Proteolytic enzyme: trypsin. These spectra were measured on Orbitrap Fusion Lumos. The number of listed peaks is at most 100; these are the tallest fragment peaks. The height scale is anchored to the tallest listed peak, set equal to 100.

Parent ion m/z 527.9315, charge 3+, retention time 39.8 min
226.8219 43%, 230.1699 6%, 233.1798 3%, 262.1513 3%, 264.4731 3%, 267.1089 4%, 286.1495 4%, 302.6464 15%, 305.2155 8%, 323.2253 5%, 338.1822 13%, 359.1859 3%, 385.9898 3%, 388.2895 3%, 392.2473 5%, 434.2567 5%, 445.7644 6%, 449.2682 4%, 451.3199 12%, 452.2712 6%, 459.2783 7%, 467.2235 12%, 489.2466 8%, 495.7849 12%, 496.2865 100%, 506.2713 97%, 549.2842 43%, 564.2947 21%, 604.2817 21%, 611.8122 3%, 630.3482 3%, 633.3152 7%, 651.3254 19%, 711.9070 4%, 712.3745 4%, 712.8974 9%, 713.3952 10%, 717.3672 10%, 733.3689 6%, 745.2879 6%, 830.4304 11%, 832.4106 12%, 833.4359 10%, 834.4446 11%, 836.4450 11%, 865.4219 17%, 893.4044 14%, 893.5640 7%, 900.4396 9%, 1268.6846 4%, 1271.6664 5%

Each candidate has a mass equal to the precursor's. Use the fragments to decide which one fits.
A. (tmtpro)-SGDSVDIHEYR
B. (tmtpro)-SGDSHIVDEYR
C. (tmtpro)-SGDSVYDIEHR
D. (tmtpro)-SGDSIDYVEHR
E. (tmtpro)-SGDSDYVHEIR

The answer is A. The counts of b and y ions that match are 11 for A, 6 for B, 5 for C, 4 for D and 4 for E.

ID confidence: very high, 99%
What each peak is:
y4++ 302.6464
whole tag 305.2155
y2+ 338.1822
y5++ 359.1859
b1+ 392.2473
b2+ 449.2682
y3+ 467.2235
b8-H2O++ 549.2842
b3+ 564.2947
y4+ 604.2817
b4-H2O+ 633.3152
b4+ 651.3254
y5+ 717.3672
b6+ 865.4219